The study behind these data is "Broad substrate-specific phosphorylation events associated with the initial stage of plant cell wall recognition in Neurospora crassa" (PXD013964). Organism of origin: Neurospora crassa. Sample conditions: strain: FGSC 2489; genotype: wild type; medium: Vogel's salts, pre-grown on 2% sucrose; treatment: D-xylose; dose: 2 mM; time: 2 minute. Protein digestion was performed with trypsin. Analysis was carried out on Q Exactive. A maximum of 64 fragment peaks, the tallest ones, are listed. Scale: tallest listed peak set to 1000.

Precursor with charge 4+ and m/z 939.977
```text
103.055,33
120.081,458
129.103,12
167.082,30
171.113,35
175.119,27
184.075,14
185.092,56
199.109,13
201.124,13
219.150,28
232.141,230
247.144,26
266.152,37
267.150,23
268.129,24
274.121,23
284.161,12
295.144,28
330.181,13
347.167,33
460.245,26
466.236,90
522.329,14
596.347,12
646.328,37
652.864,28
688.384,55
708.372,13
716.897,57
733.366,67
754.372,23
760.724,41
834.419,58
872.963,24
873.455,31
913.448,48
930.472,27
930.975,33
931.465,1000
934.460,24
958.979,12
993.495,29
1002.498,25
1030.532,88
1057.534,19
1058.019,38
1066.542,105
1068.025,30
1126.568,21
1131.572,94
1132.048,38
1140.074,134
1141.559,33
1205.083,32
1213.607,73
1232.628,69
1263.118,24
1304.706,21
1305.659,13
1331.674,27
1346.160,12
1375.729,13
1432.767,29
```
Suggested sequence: KHVRPGLLSMANAGPNTN(+0.98)GSQFFVTTVPTSWLDGR
Chance of being right: 80%
Close rivals: KHVRPGLLSMANAGPN(+0.98)TNGSQFFVTTVPTSWLDGR (confidence 15%)
The site of the modification is ambiguous.
Measured neutral mass: 3755.879 Da
Fragment assignments (top candidate):
immonium F	120.08
int GL	171.11
y1	175.12
int PT	199.11
int LS	201.12
int FV-CO	219.15
y2	232.14
int FV	247.14
int FF-CO	267.15
int FF	295.14
y3	347.17
y4	460.25
y8 2+	466.24
y5	646.33
b12 2+	652.86
b13 2+	688.38
b14-NH3 2+	708.37
b14 2+	716.90
y6	733.37
y7	834.42
b17 2+	872.96
y8-H2O	913.45
b18 2+	930.47
b18 2+ isotope	930.98
y8	931.47
b19 2+	958.98
b20-H2O 2+	993.50
b20 2+	1002.50
y9	1030.53
y19 2+	1057.53
b21-NH3 2+	1058.02
b21 2+	1066.54
y10	1131.57
b22 2+	1140.07
b23-NH3 2+	1205.08
b23 2+	1213.61
y11	1232.63
b24 2+	1263.12
b12	1304.71
y12	1331.67
b14	1432.77